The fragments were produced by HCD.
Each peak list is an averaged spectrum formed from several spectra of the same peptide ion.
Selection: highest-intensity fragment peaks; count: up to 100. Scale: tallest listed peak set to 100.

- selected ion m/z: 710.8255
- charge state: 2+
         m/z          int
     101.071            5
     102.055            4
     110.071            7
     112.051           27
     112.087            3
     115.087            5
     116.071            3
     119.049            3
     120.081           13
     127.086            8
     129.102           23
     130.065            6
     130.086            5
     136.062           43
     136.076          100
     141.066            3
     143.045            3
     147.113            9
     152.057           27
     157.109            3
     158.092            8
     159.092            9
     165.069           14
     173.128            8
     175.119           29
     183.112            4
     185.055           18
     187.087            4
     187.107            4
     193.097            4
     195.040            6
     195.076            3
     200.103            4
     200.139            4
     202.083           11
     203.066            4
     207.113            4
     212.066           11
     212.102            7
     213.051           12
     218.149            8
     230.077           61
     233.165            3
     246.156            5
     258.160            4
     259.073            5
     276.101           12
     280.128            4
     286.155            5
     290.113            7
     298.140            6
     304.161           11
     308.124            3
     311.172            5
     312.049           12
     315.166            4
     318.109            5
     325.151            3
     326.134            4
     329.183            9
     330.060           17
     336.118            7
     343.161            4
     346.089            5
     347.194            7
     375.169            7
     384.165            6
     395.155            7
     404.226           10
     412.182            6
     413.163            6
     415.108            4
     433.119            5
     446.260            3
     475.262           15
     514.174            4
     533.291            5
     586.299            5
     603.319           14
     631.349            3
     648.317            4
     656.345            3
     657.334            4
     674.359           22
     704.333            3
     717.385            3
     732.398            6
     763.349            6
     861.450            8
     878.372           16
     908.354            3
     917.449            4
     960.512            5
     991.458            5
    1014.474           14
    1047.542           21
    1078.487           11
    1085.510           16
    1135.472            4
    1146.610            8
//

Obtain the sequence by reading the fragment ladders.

Charge 2+ and m/z 710.8255 put the neutral mass of the precursor at 1419.636 Da.

y ions, from the C-terminus, starting at water plus a proton (19.018):
y1 147.113: +128.095 = K
y2 218.149: +71.036 = A
y3 347.194: +129.045 = E
y4 446.260: +99.066 = V
y5 533.291: +87.031 = S
y6 648.317: +115.026 = D
y7 763.349: +115.032 = D
y8 878.372: +115.023 = perhaps D
y9 991.458: +113.086 = L/I
y10 1078.487: +87.029 = S
What is left from the last y ion to MH+: 342.16 = an open gap

b series from the N-terminal end, starting value H+ (1.007):
b2 230.077: +229.070 = perhaps D + N (order unknown)
b3 343.161: +113.084 = L/I

These steps get as far as <229.070>LSL<115.023>DDSVEAK, leaving the gaps open. Mass does not tell L from I, so L stands for either.

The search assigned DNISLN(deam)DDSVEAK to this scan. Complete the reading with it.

The gap of 229.070 is DN, calculated 229.070.
The gap of 115.023 is N(deam), calculated 115.027.
Its calculated mass is 1419.637 Da, and the precursor gives 1419.636.

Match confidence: 99%
Fragment ions: 102.06: imm. E | 129.10: y1-H2O | 130.09: y1-NH3 | 147.11: y1 | 200.14: y2-H2O | 202.08: a2 | 212.07: b2-H2O | 213.05: b2-NH3 | 218.15: y2 | 230.08: b2 | 315.17: a3 | 325.15: b3-H2O | 326.13: b3-NH3 | 329.18: y3-H2O | 343.16: b3 | 346.09: internal N(deam)DD | 347.19: y3 | 412.18: b4-H2O | 413.16: b4-NH3 | 433.12: internal N(deam)DDS | 446.26: y4 | 533.29: y5 | 648.32: y6 | 763.35: y7 | 878.37: y8 | 991.46: y9 | 1078.49: y10